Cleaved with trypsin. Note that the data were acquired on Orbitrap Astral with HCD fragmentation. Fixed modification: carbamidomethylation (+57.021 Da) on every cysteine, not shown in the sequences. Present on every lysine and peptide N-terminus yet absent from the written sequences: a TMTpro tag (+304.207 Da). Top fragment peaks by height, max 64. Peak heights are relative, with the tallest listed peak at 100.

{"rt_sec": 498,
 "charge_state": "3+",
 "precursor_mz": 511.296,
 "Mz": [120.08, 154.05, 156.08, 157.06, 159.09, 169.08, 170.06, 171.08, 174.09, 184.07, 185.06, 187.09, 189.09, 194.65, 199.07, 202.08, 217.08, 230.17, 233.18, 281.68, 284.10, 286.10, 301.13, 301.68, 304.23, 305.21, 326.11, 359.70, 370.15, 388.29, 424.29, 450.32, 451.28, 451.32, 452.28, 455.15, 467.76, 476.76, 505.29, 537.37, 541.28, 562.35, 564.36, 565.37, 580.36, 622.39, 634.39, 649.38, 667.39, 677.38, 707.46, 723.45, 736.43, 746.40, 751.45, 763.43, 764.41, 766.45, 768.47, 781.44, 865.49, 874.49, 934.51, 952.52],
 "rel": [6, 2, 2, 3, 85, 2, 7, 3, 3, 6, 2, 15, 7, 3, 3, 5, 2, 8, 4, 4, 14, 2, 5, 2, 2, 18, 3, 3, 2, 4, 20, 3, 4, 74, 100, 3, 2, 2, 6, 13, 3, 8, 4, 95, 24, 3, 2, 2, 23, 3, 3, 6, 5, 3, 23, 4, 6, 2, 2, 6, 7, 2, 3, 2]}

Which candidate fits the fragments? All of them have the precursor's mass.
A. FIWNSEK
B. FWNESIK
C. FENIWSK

Option A: FIWNSEK. b and y ions with a match: 9 for A, 2 for B and 2 for C.

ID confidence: 0.99
Peak assignments:
452.28,b1
565.37,b2
159.09,W immonium
451.32,y1
580.36,y2
667.39,y3
751.45,b3
424.29,a1
305.21,tag ion
537.37,a2
562.35,y2-H2O
865.49,b4
189.09,int. SE-CO
723.45,a3
781.44,y4
120.08,F immonium
505.29,precursor-H2O+++
184.07,int. NS-H2O
764.41,y4-NH3
301.13,int. WN
202.08,int. NS
763.43,y4-H2O
281.68,y2-H2O++
199.07,int. SE-H2O
174.09,int. NS-CO
934.51,b5-H2O
217.08,int. SE
952.52,b5
766.45,precursor++
649.38,y3-H2O